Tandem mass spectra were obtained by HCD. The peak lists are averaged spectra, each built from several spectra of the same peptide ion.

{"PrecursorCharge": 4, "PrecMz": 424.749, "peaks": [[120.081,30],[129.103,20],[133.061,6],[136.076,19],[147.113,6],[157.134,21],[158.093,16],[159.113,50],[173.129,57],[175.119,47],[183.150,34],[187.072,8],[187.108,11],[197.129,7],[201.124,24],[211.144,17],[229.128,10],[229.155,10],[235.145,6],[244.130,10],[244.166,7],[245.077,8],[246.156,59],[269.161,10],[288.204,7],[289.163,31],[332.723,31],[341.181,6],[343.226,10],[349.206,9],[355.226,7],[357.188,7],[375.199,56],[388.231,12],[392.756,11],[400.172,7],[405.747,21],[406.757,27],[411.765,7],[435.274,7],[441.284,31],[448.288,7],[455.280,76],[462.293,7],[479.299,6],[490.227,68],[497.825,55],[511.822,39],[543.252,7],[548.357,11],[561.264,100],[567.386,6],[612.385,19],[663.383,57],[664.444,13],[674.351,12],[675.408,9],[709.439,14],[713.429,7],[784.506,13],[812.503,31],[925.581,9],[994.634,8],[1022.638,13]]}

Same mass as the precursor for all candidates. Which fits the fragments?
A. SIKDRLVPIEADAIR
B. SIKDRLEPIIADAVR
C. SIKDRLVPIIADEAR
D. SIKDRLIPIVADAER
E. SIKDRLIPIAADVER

Which one? C, SIKDRLVPIIADEAR.

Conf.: very high, 99%
Peak annotations: 175.119 y_1 +R, 246.156 y_2 +A, 375.199 y_3 +E, 490.227 y_4 +D, 561.264 y_5 +A, 674.351 y_6 +I, 201.124 b_2 +SI, 713.429 b_6, 812.503 b_7 +V, 406.757 b_7²⁺, 455.280 b_8²⁺ +P, 1022.638 b_9 +I, 511.822 b_9²⁺, 158.093 y_1-NH3, 229.128 y_2-NH3, 357.188 y_3-H2O, 543.252 y_5-H2O, 173.129 a_2, 784.506 a_7, 994.634 a_9, 183.150 int PI-CO, 187.072 int AD, 197.129 int VP, 211.144 int PI, 244.130 int KD, 245.077 int DE